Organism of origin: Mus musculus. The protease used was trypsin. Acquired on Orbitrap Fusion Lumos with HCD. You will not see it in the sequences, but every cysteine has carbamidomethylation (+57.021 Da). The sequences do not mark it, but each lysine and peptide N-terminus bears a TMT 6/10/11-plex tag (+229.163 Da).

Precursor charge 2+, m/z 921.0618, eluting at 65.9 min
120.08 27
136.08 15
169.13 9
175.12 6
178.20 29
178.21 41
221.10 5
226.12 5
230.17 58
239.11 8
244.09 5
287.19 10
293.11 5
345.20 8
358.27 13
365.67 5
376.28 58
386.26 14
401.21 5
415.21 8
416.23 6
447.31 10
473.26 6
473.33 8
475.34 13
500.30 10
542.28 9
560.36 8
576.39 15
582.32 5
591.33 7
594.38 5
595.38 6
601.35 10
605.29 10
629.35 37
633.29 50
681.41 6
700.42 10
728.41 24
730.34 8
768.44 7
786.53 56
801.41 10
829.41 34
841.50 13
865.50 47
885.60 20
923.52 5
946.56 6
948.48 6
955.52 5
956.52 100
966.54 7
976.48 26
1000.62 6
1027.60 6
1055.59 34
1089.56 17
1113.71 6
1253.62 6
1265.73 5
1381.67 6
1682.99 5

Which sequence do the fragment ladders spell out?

From precursor m/z 921.0618 and charge 2+, the neutral mass comes to 1840.109 Da.

For the y series, read from the C-terminus and start from water plus a proton (19.018):
y1 376.28: +357.26 = K(+229.16)
y2 475.34: +99.06 = V
y3 576.39: +101.05 = T
y5 786.53: +210.14 = a gap that may be L/I + P (this step gives no order)
y6 885.60: +99.07 = V
y7 1000.62: +115.02 = D
y8 1113.71: +113.09 = L/I
What remains between the final y ion and the whole peptide (MH+)? 727.41 = a gap that this step does not resolve

b series, reading in from the N-terminus, initial value a proton (1.007):
b1 287.19: +286.18 = G with the terminal +229.16
b2 386.26: +99.07 = V
b3 500.30: +114.04 = N
b4 629.35: +129.05 = E
b5 728.41: +99.06 = V
b6 841.50: +113.09 = L/I
b7 956.52: +115.02 = D
b8 1055.59: +99.07 = V
b10 1265.73: +210.14 = a gap that may be L/I + P (this step gives no order)
Whole peptide (MH+, less water) minus the last b ion: 557.38 = a gap that this step does not resolve

Reading, N- to C-terminus: GVNEVLDV[210.14]TVK (unresolved stretches are given as masses). Leu and Ile weigh the same, so both are written L.

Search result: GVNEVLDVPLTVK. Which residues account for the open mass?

The gap of 210.14 is PL, calculated 210.137.
Calculated mass 1840.108 Da; observed 1840.109 Da.

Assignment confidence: very strong
Assignments: 230.17 [intact tag]; 244.09 [internal NE]; 287.19 [b1]; 358.27 [a2]; 376.28 [y1]; 386.26 [b2]; 475.34 [y2]; 500.30 [b3]; 576.39 [y3]; 601.35 [a4]; 629.35 [b4]; 700.42 [a5]; 728.41 [b5]; 786.53 [y5]; 841.50 [b6]; 885.60 [y6]; 956.52 [b7]; 1000.62 [y7]; 1027.60 [a8]; 1055.59 [b8]; 1113.71 [y8]; 1265.73 [b10]
Probable co-eluting peptide: DAGCPVFLYEFQHTPSSFAK, 3+, precursor 920.47. Ions: 416.23 [b2]; 447.31 [y2]; 473.26 [b3]; 594.38 [y3]; 633.29 [b4]; 681.41 [y4]; 730.34 [b5]; 768.44 [y5]; 829.41 [b6]; 865.50 [y6]; 966.54 [y7]; 976.48 [b7]; 1089.56 [b8]; 1381.67 [b10]